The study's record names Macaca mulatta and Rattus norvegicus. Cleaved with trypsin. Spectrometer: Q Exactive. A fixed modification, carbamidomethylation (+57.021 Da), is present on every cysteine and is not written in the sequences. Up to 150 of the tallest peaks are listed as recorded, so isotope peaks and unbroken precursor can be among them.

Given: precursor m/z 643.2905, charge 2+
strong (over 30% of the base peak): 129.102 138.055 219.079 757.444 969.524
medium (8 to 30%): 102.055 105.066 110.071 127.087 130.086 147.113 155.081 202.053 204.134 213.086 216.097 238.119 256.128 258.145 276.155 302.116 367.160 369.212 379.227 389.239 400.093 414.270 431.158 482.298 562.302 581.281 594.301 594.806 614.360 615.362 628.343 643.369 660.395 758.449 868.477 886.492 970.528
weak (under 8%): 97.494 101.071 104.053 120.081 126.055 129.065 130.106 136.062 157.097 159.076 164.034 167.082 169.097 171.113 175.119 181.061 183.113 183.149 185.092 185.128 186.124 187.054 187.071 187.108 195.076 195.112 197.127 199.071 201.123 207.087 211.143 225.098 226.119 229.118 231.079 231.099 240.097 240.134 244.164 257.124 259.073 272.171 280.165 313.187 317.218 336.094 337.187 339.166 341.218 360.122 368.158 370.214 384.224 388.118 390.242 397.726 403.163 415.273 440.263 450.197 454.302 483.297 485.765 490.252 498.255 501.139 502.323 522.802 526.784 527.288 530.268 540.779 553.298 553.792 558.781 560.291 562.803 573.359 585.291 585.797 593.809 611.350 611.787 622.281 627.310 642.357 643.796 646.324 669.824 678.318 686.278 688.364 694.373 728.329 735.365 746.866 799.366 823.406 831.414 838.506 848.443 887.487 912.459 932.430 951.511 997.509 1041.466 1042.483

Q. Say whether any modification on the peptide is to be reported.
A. Yes, the peptide is modified: oxidation on M2 and phosphorylation on T3.

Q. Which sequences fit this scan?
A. AM[+15.9949]T[+79.9663]EPSALIEK
Certainty: 99%
Also possible: none found

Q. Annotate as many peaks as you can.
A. {"102.06": "Imm-E", "104.05": "Imm-M", "129.10": "y1-H2O", "130.09": "y1-NH3", "130.11": "y1-H2O+i", "147.11": "y1", "155.08": "b2-CH4SO", "219.08": "b2", "238.12": "internal PSA-H2O", "256.13": "internal PSA", "258.15": "y2-H2O", "276.16": "y2", "302.12": "b3-H3PO4", "336.09": "b3-CH4SO", "369.21": "internal PSAL", "370.21": "internal PSAL+i", "379.23": "y7(2+)", "389.24": "y3", "390.24": "y3+i", "400.09": "b3", "431.16": "b4-H3PO4", "482.30": "internal PSALI", "483.30": "internal PSALI+i", "502.32": "y4", "558.78": "y10-H3PO4(2+)", "573.36": "y5", "594.30": "prec-H3PO4(2+)", "594.81": "prec-H3PO4(2+)+i", "660.40": "y6", "686.28": "b7-H3PO4", "757.44": "y7", "758.45": "y7+i", "799.37": "b8-H3PO4", "868.48": "y8-H2O", "886.49": "y8", "887.49": "y8+i", "969.52": "y9-H3PO4", "970.53": "y9-H3PO4+i"}

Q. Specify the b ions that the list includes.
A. b2 and b3.

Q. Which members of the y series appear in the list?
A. y1, y2, y3, y4, y5, y6, y7 and y8.

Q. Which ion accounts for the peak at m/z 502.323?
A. Assignment for m/z 502.323: y4, i.e. the last 4 residues (LIEK), charge 1+.